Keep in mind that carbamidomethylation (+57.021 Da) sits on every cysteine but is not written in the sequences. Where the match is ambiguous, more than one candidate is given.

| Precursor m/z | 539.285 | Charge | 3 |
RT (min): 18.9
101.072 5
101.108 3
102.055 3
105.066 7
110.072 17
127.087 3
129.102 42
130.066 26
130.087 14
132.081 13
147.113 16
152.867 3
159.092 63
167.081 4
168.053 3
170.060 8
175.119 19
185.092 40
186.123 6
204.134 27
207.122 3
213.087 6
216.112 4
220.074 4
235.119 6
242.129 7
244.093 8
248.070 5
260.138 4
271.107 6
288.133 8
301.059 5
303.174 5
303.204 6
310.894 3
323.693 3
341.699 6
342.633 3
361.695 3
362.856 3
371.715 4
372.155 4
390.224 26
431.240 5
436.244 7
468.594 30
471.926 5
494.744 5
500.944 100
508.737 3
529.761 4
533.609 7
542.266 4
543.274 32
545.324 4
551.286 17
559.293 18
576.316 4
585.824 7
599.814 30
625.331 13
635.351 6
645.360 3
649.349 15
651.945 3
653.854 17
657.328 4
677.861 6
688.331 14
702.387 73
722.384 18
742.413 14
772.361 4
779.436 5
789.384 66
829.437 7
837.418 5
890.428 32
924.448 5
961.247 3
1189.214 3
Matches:
1. DPPHRPHPHELVGK 99%
PTMs: none | Elemental formula: C72H110N24O19 | Matched intensity: 49% | From protein: Transcription factor p65 (RELA, Q04206) | Species: Homo sapiens | Measured neutral mass: 1614.833 Da | Residues the ladder does not order: H4-H7, E10-L11
Interpreted peaks: 500.944 = y13 3+; 702.387 = y12 2+; 129.102 = y1-H2O; 185.092 = a2; 468.594 = y12 3+; 204.134 = y2; 390.224 = y7 2+; 722.384 = int PPHRPH; 653.854 = y11 2+; 110.072 = Imm-H; 147.113 = y1; 130.087 = y1-NH3; 742.413 = y13-NH3 2+; 625.331 = int PHRPH; 436.244 = y11 3+; 533.609 = p-NH3 3+; 303.204 = y3; 186.123 = y2-H2O; 341.699 = y6 2+; 213.087 = b2; 779.436 = y7; 837.418 = b7; 576.316 = y10-H2O 2+; 657.328 = b11 2+; 545.324 = y5; 645.360 = y11-NH3 2+; 102.055 = Imm-E; 101.108 = Imm-K

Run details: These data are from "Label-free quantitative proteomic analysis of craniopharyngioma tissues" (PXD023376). The origin of the sample is Homo sapiens. Recorded for this sample: material: tumor tissue; clinical group: papillary craniopharyngioma. The enzyme used for digestion was trypsin. Measured on Q Exactive Plus (HCD).